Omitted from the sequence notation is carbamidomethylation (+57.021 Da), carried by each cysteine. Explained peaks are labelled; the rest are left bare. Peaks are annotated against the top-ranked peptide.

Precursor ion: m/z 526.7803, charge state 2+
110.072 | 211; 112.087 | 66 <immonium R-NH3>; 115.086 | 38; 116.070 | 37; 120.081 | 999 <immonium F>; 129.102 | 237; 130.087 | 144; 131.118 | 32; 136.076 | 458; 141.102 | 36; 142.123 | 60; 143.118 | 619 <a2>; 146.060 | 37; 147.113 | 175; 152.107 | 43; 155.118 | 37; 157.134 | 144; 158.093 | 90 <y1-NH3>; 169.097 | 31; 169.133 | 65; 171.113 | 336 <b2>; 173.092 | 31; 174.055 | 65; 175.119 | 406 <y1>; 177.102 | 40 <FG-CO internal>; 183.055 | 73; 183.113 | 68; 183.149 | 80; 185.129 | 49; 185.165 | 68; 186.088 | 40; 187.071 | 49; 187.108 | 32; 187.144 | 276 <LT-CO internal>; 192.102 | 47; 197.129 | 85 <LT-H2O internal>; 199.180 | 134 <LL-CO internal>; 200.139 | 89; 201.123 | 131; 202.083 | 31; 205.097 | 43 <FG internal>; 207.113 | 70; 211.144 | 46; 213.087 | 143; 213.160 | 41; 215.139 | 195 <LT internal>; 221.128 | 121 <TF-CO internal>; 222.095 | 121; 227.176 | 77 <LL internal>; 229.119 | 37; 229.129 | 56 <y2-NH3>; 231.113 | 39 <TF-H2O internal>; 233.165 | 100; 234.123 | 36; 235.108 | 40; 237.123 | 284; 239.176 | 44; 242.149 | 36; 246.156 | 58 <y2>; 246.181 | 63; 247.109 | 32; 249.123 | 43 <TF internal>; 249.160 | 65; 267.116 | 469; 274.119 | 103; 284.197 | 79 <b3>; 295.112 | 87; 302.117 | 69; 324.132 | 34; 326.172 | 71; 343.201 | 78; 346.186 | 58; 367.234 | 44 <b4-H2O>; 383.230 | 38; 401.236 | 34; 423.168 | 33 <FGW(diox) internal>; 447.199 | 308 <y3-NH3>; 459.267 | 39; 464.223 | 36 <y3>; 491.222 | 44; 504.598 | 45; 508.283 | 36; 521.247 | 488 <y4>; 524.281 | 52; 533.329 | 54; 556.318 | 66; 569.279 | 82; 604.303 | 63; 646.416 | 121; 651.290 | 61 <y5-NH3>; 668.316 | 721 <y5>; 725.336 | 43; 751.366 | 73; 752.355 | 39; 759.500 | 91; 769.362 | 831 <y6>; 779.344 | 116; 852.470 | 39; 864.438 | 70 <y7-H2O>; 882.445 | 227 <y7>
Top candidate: GLLTFGW(diox)AR
Probability correct: 90%
Other candidates: n/a
Elemental formula: C49H73N13O13
Monoisotopic mass: 1051.5451 Da
Precursor mass error: +0.9 ppm
Bonds covered: 7 of 8
Measured neutral mass: 1051.546 Da
Residues the ladder does not order: G1-L2

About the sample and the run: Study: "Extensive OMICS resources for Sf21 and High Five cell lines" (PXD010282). Species in the dataset: Spodoptera frugiperda and Trichoplusia ni. Sample details: strain: Sf21; material: cells; extract: tryptic peptides, high pH reversed-phase prefractionated; method: MaxQuant Andromeda peak list, HCD FTMS. Peptides were generated by digestion with trypsin. Multiply charged fragments may be listed at their singly charged m/z, since the data were charge-deconvoluted.